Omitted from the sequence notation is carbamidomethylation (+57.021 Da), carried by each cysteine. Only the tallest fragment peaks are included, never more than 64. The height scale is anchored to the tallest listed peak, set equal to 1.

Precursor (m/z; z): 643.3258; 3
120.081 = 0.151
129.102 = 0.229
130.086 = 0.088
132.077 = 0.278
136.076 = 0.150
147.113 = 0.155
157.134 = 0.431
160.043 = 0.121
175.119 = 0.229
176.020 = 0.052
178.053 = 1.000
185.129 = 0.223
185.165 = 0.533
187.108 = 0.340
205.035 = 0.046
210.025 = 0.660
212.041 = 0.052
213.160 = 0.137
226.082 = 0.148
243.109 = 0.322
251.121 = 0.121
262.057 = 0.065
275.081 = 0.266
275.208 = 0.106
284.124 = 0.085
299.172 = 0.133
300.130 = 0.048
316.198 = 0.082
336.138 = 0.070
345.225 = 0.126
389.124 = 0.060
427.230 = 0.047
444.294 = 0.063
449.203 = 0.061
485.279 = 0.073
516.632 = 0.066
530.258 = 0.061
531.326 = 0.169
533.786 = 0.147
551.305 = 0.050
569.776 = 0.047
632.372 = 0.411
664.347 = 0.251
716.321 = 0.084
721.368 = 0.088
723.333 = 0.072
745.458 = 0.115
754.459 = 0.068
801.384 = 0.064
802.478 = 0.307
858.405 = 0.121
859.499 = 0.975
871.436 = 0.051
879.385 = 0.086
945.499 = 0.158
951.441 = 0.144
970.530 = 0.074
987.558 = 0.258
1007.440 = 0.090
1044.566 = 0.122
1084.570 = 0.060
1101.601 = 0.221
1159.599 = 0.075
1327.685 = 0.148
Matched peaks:
147.11,y1+
275.21,y2+
945.50,y8+
1044.57,y9+
1159.60,y10+
1327.69,y12+
664.35,y12++
721.37,y13++
801.38,y14++
858.41,y15++
213.16,b2+
129.10,y1-H2O+
130.09,y1-NH3+
187.11,y3-NH3++
185.17,a2+
284.12,PAD internal
389.12,NCN internal
427.23,GQQL internal
Sequences that fit:
#1 LVNCNPADVGQQLEDKK | 0.99
Modified residues: only the fixed ones
Monoisotopic mass: 1926.9469 Da
Mass error: +4.5 ppm
Intensity explained: 25%
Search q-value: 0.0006
Source protein: Inactive protein-arginine deiminase type-6 (PADI6, Q6TGC4)
Species: Homo sapiens
Neutral mass: 1926.956 Da
Cleavage: one end was not made by the enzyme
Residues the ladder does not order: L1-V2, P6-A7, G10-D15

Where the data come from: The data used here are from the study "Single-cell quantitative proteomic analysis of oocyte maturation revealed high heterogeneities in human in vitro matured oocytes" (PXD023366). The sample was obtained from Homo sapiens. Recorded for this sample: material: oocyte (single cell); time: metaphase II; treatment: in vitro maturation. Peptides were generated by digestion with trypsin. The fragmentation method was HCD, and the measurements were made on Q Exactive HF.